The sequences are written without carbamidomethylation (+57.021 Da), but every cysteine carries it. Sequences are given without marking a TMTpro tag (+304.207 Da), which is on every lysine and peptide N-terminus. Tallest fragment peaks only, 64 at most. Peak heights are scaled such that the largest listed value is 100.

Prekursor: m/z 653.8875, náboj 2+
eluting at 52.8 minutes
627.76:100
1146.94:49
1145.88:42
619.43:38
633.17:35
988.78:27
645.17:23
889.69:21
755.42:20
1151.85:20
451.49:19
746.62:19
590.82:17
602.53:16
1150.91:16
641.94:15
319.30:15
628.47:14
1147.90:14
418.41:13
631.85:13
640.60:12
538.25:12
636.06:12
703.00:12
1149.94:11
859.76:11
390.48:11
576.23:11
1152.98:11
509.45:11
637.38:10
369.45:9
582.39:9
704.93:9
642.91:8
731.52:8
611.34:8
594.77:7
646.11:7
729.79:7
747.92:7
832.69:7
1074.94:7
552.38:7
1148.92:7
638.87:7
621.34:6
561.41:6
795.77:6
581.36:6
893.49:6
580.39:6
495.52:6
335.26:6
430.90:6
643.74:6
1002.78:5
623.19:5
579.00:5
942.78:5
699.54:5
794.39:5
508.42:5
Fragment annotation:
319.30,y3
561.41,y5
731.52,y7
832.69,y8
889.69,y9
418.41,b1
746.62,b5
859.76,b6
988.78,b7
390.48,a1
645.17,parent-18^2+
Best hit: LGTGLLESGR (confidence 99%)
Monoisotopic mass: 1305.7577 Da
Error: +2.1 ppm
Explained intensity: 18%
Bonds covered: 6 of 9
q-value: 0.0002
Source protein: Arf-GAP with coiled-coil, ANK repeat and PH domain-containing protein 1 (ACAP1, Q15027)
Position in protein: 41-50
Species: Homo sapiens
Order not shown by the fragments: G4-L5, S8-R10

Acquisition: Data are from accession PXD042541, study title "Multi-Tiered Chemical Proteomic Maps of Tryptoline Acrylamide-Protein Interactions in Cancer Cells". The sample originates from Homo sapiens. The study maps protein targets of stereochemically defined, alkyne-tagged tryptoline acrylamide electrophiles (stereoprobes) in human cancer cells. It combines protein-directed and cysteine-directed activity-based protein profiling of compound-treated cells. Each run appears to combine several compound treatments in one multiplexed sample. The sample: strain: Ramos; material: cells. Enzymatic digestion was performed using trypsin. Dissociation method: CID. Expect fragment mass errors of up to 0.5 m/z.